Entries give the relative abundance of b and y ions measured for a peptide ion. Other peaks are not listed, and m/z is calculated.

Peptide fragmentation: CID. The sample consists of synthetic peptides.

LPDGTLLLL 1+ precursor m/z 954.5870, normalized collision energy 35
[326.171,9] (b3)
[358.270,5] (y3)
[383.193,10] (b4)
[471.354,15] (y4)
[484.240,48] (b5)
[572.402,3] (y5)
[597.324,150] (b6)
[629.423,21] (y6)
[710.408,492] (b7)
[744.450,6] (y7)
[823.492,1000] (b8)
[841.503,365] (y8)

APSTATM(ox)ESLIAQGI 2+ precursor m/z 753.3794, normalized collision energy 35
[256.129,63] (b3)
[317.182,296] (y3)
[357.177,65] (b4)
[388.219,1000] (y4)
[428.214,231] (b5)
[501.303,403] (y5)
[529.262,125] (b6)
[614.387,401] (y6)
[676.297,240] (b7)
[701.419,697] (y7)
[805.340,150] (b8)
[830.462,40] (y8)
[892.372,156] (b9)
[977.497,307] (y9)
[1005.456,626] (b10)
[1078.545,73] (y10)
[1118.540,925] (b11)
[1149.582,40] (y11)
[1189.577,278] (b12)
[1250.630,12] (y12)

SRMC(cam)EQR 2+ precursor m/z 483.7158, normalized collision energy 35
[175.119,109] (y1)
[244.140,76] (b2)
[268.109,51] (b4++)
[296.629,5] (y4++)
[303.178,801] (y2)
[332.631,23] (b5++)
[362.149,18] (y5++)
[375.181,58] (b3)
[396.660,35] (b6++)
[432.220,130] (y3)
[440.200,55] (y6++)
[535.212,95] (b4)
[592.251,123] (y4)
[664.254,1000] (b5)
[723.291,302] (y5)
[792.313,212] (b6)

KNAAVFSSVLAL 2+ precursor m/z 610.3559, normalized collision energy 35
[203.139,79] (y2)
[243.145,7] (b2)
[314.182,8] (b3)
[316.182,45] (b6++)
[316.223,45] (y3)
[385.219,58] (b4)
[403.214,9] (b8++)
[415.292,16] (y4)
[452.748,60] (b9++)
[484.288,443] (b5)
[502.324,35] (y5)
[509.290,245] (b10++)
[544.809,1000] (b11++)
[589.356,78] (y6)
[631.356,148] (b6)
[718.388,74] (b7)
[736.424,274] (y7)
[805.420,33] (b8)
[835.492,36] (y8)
[904.489,218] (b9)
[906.529,16] (y9)
[977.567,5] (y10)
[1017.573,319] (b10)
[1088.610,64] (b11)
[1091.609,1] (y11)

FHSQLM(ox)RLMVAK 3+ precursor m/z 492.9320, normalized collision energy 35
[143.071,1] (b2++)
[147.113,10] (y1)
[159.113,2] (y3++)
[218.150,6] (y2)
[281.175,1] (y5++)
[285.135,251] (b2)
[307.158,2] (b5++)
[317.218,3] (y3)
[359.226,3] (y6++)
[372.167,22] (b3)
[448.259,4] (y4)
[458.727,3] (b7++)
[489.285,1] (y8++)
[500.225,2] (b4)
[515.269,3] (b8++)
[553.315,133] (y9++)
[561.343,1] (y5)
[580.789,41] (b9++)
[596.831,1000] (y10++)
[613.309,9] (b5)
[630.323,76] (b10++)
[665.842,125] (b11++)
[717.444,200] (y6)
[760.345,1] (b6)
[864.479,2] (y7)
[977.563,4] (y8)
[1029.530,1] (b8)
[1160.570,1] (b9)

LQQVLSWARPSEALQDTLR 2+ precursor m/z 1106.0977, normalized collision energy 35
[370.208,31] (b3)
[389.251,369] (y3)
[469.277,40] (b4)
[504.278,44] (y4)
[516.770,1] (y9++)
[565.296,19] (y10++)
[582.361,22] (b5)
[590.335,2] (b10++)
[632.336,28] (y5)
[643.347,10] (y11++)
[669.393,13] (b6)
[678.865,28] (y12++)
[698.373,4] (b12++)
[733.891,7] (b13++)
[745.420,47] (y6)
[771.905,65] (y13++)
[790.433,4] (b14++)
[815.421,64] (y14++)
[816.457,409] (y7)
[854.462,12] (b15++)
[855.472,20] (b7)
[871.963,49] (y15++)
[921.497,52] (y16++)
[926.509,22] (b8)
[945.500,34] (y8)
[962.500,12] (b17++)
[1032.532,58] (y9)
[1049.556,53] (y18++)
[1082.611,397] (b9)
[1129.585,660] (y10)
[1179.663,10] (b10)
[1266.695,32] (b11)
[1285.686,25] (y11)
[1356.723,20] (y12)
[1395.738,385] (b12)
[1466.775,50] (b13)
[1542.802,8] (y13)
[1579.859,97] (b14)
[1629.834,13] (y14)
[1707.918,100] (b15)
[1742.918,5] (y15)
[1822.945,1000] (b16)
[1841.987,20] (y16)
[1923.992,46] (b17)